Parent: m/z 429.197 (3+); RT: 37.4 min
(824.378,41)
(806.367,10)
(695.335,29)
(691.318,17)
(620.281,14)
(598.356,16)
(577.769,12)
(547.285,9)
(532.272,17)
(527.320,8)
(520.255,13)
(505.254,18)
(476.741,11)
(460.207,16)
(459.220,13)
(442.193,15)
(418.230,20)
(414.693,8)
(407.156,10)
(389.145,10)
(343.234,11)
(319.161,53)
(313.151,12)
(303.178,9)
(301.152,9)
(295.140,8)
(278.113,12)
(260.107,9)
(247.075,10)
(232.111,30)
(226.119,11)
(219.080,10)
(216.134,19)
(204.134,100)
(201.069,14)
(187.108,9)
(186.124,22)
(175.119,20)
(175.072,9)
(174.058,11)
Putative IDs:
- MDSKEYNVDGK (prob. 99%)
Modifications: none | Bond coverage: 9 of 10 | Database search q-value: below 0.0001 | Protein match: inorganic diphosphatase (ppaC, Q5LNQ6) | Position in protein: 202-212 | Order not fixed by the main ion series: G10-K11
Peak assignments: y2-H2O = 186.124 | y2-NH3 = 187.108 | y2 = 204.134 | SK internal = 216.134 | a2 = 219.080 | b2 = 247.075 | YN internal = 278.113 | y3-H2O = 301.152 | y3 = 319.161 | EYN-H2O internal = 389.145 | EYN internal = 407.156 | y4 = 418.230 | DSKE internal = 460.207 | y8++ = 476.741 | y9++ = 520.255 | y5 = 532.272 | y10++ = 577.769 | y6 = 695.335 | y7-H2O = 806.367 | y7 = 824.378

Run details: Organisms in this study: Alteromonas macleodii and Ruegeria pomeroyi DSS-3. Conditions of this sample: strain: DSS-3; material: cells; medium: glucose + acetate. The proteins had been digested by trypsin. Analysis was carried out on Orbitrap Fusion.